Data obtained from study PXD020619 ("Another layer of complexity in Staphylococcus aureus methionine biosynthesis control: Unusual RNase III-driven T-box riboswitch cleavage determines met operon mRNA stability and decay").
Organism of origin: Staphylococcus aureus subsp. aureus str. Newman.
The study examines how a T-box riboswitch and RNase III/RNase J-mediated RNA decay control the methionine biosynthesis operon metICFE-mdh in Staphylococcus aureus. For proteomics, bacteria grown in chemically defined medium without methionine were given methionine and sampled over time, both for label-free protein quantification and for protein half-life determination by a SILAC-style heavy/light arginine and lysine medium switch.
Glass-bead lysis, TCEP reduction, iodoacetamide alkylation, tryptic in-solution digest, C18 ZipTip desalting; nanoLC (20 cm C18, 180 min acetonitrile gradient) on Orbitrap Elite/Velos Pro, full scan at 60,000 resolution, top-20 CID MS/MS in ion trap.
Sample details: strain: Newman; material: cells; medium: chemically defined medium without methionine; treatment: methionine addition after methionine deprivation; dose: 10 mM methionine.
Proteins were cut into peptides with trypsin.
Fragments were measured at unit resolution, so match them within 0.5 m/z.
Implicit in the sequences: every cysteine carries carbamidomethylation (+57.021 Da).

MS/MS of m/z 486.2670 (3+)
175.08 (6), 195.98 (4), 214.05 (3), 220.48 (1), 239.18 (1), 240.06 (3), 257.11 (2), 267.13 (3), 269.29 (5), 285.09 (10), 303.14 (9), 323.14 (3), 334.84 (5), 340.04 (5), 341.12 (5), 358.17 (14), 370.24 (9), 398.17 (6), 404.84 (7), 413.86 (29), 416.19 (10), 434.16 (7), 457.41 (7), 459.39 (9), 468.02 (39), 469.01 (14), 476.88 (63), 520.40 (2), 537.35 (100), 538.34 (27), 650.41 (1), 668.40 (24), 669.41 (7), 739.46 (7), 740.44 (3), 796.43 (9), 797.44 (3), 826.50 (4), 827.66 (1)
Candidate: GPKGELSRTLNER (confidence 0.90)
Modifications: none
Chemical formula: C60H105N21O21
Intensity explained: 3%
Bonds covered: 2 of 12
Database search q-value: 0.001
Source protein: Large ribosomal subunit protein uL6 (rplF, A6QJ77)
Taxon: Staphylococcus aureus
Peak identities:
175.08 6 y1
195.98 4 none
214.05 3 none
220.48 1 none
239.18 1 none
240.06 3 none
257.11 2 none
267.13 3 none
269.29 5 none
285.09 10 none
303.14 9 none
323.14 3 b4-NH3
334.84 5 none
340.04 5 b4
341.12 5 none
358.17 14 none
370.24 9 none
398.17 6 none
404.84 7 none
413.86 29 none
416.19 10 none
434.16 7 none
457.41 7 none
459.39 9 none
468.02 39 none
469.01 14 none
476.88 63 none
520.40 2 none
537.35 100 none
538.34 27 none
650.41 1 none
668.40 24 none
669.41 7 none
739.46 7 none
740.44 3 none
796.43 9 none
797.44 3 none
826.50 4 none
827.66 1 none